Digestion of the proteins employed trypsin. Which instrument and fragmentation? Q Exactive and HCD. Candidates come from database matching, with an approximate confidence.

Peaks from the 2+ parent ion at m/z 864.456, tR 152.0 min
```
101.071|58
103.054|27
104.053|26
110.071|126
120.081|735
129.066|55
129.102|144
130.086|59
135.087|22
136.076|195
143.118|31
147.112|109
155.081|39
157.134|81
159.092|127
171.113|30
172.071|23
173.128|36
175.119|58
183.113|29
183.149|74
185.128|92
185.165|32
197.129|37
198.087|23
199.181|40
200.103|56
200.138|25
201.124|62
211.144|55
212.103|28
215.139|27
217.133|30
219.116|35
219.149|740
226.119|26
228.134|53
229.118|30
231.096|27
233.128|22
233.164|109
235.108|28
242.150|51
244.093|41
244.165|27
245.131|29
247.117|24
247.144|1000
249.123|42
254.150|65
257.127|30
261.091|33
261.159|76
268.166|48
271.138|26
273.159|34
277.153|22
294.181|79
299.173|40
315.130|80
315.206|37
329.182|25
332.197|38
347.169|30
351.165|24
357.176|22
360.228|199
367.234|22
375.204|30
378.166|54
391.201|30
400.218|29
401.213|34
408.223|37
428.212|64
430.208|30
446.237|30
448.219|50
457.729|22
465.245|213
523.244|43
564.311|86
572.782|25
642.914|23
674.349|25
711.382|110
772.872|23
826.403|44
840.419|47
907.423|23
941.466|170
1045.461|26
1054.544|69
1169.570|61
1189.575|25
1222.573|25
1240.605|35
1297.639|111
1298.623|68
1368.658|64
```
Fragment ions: b2 = 247.144; a2 = 219.149; F immonium = 120.081; y4 = 465.245; b3 = 360.228; y8 = 941.466; y1-H2O = 129.102; y12 = 1297.639; y6 = 711.382; internal-FI-CO = 233.164; y1 = 147.112; internal-IA = 185.128; y5 = 564.311; internal-IA-CO = 157.134; internal-AGAD = 315.130; y2 = 294.181; internal-FI = 261.159; y9 = 1054.544; y13 = 1368.658; internal-DI-CO = 201.124; y10 = 1169.570; y1-NH3 = 130.086; internal-AG-CO = 101.071; internal-AGA = 200.103; internal-AG = 129.066; internal-TEF = 378.166; internal-IAG = 242.150; y4-NH3 = 448.219; y7 = 840.419; internal-GAD = 244.093; internal-FIA = 332.197; internal-IT-H2O = 197.129; y3 = 408.223; y11 = 1240.605; y3-NH3 = 391.201; internal-DI = 229.118; internal-IT = 215.139; internal-TE = 231.096; internal-VGN = 271.138; b7 = 674.349; internal-GN = 172.071; y2-NH3 = 277.153; internal-GADI = 357.176
Proposed peptides: {"VFIAGADITEFVGNFK": 0.99}
Mods: none; Calculated monoisotopic mass: 1726.8930 Da; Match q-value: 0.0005; Residues whose order the peaks leave open: V1-F2